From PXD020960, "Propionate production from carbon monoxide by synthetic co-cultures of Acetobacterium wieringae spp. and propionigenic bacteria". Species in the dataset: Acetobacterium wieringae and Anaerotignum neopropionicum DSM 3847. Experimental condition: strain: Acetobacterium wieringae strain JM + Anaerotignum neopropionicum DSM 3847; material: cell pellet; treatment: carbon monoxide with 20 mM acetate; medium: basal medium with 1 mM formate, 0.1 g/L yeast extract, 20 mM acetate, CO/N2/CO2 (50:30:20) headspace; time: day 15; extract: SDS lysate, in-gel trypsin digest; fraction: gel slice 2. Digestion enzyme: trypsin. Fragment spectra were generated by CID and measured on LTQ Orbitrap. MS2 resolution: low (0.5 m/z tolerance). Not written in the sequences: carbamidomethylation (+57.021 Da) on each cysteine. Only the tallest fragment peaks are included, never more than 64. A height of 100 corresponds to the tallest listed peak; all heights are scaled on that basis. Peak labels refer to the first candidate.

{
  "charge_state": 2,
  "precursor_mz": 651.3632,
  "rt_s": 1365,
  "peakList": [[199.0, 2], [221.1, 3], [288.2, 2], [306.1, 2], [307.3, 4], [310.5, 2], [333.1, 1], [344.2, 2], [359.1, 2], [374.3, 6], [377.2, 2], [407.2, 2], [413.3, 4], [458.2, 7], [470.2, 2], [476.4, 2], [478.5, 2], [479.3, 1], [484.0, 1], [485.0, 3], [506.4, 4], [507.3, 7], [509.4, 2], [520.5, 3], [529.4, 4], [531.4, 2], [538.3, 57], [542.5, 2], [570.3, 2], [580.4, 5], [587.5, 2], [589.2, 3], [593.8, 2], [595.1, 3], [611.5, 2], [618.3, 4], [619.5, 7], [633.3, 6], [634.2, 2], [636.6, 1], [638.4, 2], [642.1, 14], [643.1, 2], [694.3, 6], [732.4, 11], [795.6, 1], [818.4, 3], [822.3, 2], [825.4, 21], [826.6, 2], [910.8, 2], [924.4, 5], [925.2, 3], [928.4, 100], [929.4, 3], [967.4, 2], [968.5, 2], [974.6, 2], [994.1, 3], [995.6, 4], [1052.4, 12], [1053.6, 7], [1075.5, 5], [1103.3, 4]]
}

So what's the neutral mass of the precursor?
1300.712 Da = 2 × (m/z − 1.00728).

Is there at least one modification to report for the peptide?
Yes; oxidation on M3.

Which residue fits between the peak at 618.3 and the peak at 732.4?
Gap 114.1: asparagine (N), residue mass 114.0.

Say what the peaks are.
- b3, 374.3
- y10²⁺, 538.3
- y6, 618.3
- precursor-H2O²⁺, 642.1
- y7, 732.4
- y9, 928.4
- y9 13C, 929.4
- y10, 1075.5

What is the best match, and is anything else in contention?
* LLM(+15.99)PVNSPVSTK [0.99]

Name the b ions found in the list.
b3.